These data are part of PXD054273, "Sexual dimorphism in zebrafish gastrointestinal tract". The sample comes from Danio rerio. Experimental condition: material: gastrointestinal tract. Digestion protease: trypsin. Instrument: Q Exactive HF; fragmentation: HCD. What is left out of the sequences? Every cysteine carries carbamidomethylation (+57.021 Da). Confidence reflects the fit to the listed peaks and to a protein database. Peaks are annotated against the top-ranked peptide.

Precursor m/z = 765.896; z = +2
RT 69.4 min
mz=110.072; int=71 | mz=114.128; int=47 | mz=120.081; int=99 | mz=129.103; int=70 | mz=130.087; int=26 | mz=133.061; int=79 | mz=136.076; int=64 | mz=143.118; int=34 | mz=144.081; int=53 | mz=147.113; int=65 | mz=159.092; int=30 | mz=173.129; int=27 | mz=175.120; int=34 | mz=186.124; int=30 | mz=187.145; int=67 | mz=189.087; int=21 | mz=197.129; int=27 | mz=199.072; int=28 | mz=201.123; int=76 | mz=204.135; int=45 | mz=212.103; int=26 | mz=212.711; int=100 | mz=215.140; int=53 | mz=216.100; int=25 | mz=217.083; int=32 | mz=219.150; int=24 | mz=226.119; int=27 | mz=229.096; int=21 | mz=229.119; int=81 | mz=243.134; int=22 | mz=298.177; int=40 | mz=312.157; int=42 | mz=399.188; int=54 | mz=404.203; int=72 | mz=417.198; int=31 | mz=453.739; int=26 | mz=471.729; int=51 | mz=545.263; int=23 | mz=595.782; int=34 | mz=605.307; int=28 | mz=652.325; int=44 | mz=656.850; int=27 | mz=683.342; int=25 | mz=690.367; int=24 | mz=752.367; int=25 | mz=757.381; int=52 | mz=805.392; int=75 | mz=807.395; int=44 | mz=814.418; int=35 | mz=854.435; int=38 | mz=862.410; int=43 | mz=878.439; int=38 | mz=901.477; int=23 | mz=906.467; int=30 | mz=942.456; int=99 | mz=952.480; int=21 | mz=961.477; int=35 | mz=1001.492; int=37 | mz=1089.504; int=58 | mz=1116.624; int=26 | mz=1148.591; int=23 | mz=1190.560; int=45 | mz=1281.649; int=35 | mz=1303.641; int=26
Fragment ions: [(133.061, "y1+"), (757.381, "y7+"), (854.435, "y8+"), (1001.492, "y9+"), (217.083, "b2+"), (417.198, "b4+"), (199.072, "b2-H2O+"), (312.157, "b3-H2O+"), (399.188, "b4-H2O+"), (1281.649, "b12-H2O+"), (189.087, "a2+"), (110.072, "imm(H)"), (120.081, "imm(F)")]
ID: DTLSIFPHTSVTVN
Estimated confidence: strong
Mods: none; Molecular formula: C68H107N17O23; Calculated monoisotopic mass: 1529.7726 Da; Cleavages seen: 6 of 13; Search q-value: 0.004; Organism: Danio rerio; Neutral mass: 1529.777 Da; Cleavage: one end was not made by the enzyme